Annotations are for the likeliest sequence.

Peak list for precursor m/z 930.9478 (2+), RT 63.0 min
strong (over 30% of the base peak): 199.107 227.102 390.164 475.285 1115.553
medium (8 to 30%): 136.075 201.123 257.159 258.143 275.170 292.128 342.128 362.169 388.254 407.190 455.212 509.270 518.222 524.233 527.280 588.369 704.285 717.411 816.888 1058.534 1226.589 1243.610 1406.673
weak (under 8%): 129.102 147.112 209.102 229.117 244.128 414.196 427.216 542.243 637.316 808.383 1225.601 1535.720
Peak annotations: 129.10: y1-H2O+, 136.08: immonium Y, 147.11: y1+, 199.11: internal PE-CO, 201.12: a2+, 227.10: internal PE, 229.12: b2+, 257.16: y2-H2O+, 258.14: y2-NH3+, 275.17: y2+, 292.13: internal YQ, 342.13: internal EPD, 388.25: y3+, 390.16: internal PEY, 427.22: a4+, 455.21: b4+, 475.29: y4+, 518.22: internal PEYQ, 542.24: internal PDEIS, 588.37: y5+, 704.29: internal PEYQGE, 717.41: y6+, 816.89: y14++, 1058.53: y9+, 1115.55: y10+, 1225.60: y11-H2O+, 1226.59: y11-NH3+, 1243.61: y11+, 1406.67: y12+, 1535.72: y13+
Sequence: DLPEYQGEPDEISIQK
Assignment confidence: 0.99
Mods: none
Chemical formula: C81H125N19O31
Theoretical neutral mass: 1859.8789 Da
Error: +1.2 ppm
Backbone bonds with an ion: 12 of 15
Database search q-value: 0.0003
Protein: Inosine triphosphate pyrophosphatase (ITPA, Q9BY32)
Position in protein: 41-56
Protein's organism: Homo sapiens
Neutral mass: 1859.881 Da

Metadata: Sample source (organism): Homo sapiens. Recorded for this sample: material: tumor tissue; clinical group: clear cell renal cell carcinoma; extract: HLA class II peptides (Tü39 and L243 immunoprecipitation). Digestion protocol: none (no protease). Spectra were acquired by HCD fragmentation; the instrument was LTQ Orbitrap.